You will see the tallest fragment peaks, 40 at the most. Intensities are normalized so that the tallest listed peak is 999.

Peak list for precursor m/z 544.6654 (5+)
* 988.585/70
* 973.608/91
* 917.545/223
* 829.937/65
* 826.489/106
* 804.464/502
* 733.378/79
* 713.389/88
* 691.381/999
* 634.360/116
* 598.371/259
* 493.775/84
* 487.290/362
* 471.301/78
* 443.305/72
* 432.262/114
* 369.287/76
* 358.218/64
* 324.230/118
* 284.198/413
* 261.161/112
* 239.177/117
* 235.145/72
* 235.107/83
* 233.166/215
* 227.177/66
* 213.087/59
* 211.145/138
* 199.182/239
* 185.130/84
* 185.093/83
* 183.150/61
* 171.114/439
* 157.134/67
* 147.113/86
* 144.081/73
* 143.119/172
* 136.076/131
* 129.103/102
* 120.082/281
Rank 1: DPDFSTFNHYLSATHLADEINRR
Assignment confidence: toss-up, 60%
Assigned peaks:
immonium F: 120.082
immonium Y: 136.076
y8²⁺: 493.775
a2: 185.093
y14²⁺: 829.937
b2: 213.087

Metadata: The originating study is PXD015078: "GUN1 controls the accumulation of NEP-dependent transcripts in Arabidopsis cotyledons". The sample was obtained from Arabidopsis thaliana. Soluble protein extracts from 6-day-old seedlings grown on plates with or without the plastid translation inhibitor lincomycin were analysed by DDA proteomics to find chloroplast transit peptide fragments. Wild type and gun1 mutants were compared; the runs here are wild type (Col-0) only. For digestion, trypsin was used. The measurements were made on Q Exactive.